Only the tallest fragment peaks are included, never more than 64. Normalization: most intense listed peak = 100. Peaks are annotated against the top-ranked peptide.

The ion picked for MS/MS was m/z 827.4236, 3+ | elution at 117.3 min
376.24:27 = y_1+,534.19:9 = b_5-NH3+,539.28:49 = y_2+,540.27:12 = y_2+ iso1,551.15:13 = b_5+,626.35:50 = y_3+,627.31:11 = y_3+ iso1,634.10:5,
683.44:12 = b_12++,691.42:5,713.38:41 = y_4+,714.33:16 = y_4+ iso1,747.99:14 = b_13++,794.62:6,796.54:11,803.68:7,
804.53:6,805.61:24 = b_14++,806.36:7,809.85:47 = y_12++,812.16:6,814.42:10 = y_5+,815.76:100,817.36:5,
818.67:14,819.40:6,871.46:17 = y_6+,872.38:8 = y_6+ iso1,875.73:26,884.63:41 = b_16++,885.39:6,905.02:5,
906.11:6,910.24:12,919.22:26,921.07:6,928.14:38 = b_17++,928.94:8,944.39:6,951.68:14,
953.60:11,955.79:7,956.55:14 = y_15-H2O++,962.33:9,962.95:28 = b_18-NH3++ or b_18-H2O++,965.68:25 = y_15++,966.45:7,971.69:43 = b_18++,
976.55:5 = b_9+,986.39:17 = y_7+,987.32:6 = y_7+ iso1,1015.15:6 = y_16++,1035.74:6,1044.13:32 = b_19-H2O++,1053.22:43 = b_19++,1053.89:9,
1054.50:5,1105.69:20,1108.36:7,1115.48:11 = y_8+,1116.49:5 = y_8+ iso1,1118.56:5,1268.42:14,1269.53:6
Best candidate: QHSVVPSQIFELEDGTSSYK(tmt) [confident]
Mods: a TMT 6/10/11-plex tag on K20; Theoretical neutral mass: 2479.2434 Da; Precursor error: +2.3 ppm; Matched intensity: 63%; Cleavages seen: 12 of 19; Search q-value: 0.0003; Protein match: Heterogeneous nuclear ribonucleoprotein L-like (HNRNPLL, Q8WVV9); Organism: Homo sapiens; Measured neutral mass: 2479.249 Da

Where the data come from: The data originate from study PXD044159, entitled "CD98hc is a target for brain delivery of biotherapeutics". The biological source of the sample is Homo sapiens. The protein sample was treated with trypsin for digestion. Acquisition details: instrument Orbitrap Fusion, fragmentation CID. The fragment scans are low resolution (about ±0.5 m/z).